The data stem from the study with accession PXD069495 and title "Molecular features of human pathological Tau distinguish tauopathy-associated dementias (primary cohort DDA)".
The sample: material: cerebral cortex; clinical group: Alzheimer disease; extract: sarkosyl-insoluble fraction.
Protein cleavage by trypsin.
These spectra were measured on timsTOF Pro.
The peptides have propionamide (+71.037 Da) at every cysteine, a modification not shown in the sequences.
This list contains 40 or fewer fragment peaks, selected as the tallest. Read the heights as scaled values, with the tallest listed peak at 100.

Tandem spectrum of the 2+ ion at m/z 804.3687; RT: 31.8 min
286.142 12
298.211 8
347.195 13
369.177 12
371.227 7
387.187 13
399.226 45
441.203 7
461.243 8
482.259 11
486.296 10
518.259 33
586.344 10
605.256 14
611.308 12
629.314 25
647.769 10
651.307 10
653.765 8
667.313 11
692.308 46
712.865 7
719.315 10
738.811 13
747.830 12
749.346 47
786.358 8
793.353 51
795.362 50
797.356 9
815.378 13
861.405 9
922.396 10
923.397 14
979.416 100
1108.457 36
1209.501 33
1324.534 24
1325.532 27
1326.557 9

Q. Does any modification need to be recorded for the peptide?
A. No, none.

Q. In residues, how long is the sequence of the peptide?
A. 15 residues in total.

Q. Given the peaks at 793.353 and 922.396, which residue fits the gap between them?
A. A difference of 129.043 is observed; it matches glutamate (E), residue mass 129.043.

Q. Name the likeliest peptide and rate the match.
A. IGLDTEGETCGNAEK
Posterior probability: 99%

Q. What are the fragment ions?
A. 347.20 y3, 461.24 y4, 518.26 y5, 692.31 y6, 793.35 y7, 922.40 y8, 979.42 y9, 1108.46 y10, 1209.50 y11, 605.26 y11++, 1324.53 y12, 719.32 y13++, 747.83 y14++, 399.23 b4, 629.31 b6, 815.38 b8, 653.77 y12-H2O++, 738.81 y14-H2O++, 482.26 b5-H2O, 611.31 b6-H2O, 797.36 b8-H2O, 371.23 a4, 795.36 precursor-H2O++, 286.14 internal-GLD, 387.19 internal-GLDT, 1325.53 y12 isotope

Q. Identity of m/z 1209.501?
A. m/z 1209.501 = y11; the last 11 residues (TEGETCGNAEK), charge 1+.